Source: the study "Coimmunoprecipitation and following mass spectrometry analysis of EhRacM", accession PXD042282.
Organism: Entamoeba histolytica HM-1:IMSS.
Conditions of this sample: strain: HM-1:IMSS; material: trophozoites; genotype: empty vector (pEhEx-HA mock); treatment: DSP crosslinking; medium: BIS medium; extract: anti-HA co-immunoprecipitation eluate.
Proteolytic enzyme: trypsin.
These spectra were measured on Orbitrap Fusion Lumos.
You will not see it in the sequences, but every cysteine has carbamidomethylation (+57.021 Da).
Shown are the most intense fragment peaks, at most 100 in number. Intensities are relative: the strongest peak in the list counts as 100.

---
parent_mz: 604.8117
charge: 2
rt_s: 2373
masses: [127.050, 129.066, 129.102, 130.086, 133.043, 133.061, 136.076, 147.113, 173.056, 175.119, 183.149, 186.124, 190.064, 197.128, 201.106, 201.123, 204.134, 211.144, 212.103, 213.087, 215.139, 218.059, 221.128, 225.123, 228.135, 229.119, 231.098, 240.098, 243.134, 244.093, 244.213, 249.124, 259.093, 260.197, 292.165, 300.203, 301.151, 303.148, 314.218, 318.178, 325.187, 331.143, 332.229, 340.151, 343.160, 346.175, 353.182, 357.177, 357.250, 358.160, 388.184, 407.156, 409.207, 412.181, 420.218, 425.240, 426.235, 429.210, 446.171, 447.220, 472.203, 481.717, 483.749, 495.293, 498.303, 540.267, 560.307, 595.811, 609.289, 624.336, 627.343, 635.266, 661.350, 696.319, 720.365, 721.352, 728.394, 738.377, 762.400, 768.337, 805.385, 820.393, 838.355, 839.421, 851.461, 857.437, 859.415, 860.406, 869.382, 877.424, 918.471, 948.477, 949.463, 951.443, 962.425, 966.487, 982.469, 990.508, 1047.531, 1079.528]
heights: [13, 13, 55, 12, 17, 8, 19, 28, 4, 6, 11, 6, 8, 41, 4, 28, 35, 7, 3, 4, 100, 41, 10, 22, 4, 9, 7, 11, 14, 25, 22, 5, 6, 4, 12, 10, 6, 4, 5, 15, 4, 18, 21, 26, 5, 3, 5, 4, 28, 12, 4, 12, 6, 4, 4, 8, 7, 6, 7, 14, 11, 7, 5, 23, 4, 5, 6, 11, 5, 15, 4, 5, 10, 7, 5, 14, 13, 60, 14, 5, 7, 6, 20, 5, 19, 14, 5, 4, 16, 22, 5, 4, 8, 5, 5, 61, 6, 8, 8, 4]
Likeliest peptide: EIDINEYKGK
Probability: 99%
Next best: none
Modifications: none; Elemental formula: C53H85N13O19; Theoretical neutral mass: 1207.6085 Da; Mass error: +0.3 ppm; Cleavages seen: 8 of 9; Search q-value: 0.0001; Order not fixed by the main ion series: E1-I2
Peak assignments:
215.139 → a2
966.487 → y8
738.377 → y6
129.102 → y1-18
204.134 → y2
147.113 → y1
201.123 → ID-28 internal
340.151 → b3-18
244.093 → NE internal
495.293 → y4
225.123 → b2-18
332.229 → y3
851.461 → y7
136.076 → imm Y
624.336 → y5
721.352 → y6-17
243.134 → b2
292.165 → YK internal
407.156 → NEY internal
130.086 → y1-17
358.160 → b3
595.811 → precursor-18^2
472.203 → DINE internal
229.119 → ID internal
949.463 → y8-17
426.235 → y7^2
696.319 → b6-18
186.124 → y2-18
343.160 → DIN internal
314.218 → y3-18
483.749 → y8^2
720.365 → y6-18
357.177 → INE internal
948.477 → y8-18
228.135 → IN internal
Apparently also in the isolation window: EEIDNAEFDK, 2+, precursor 605.27. Ions: b2 259.093, y3 409.207, y5 609.289, y7 838.355, y8 951.443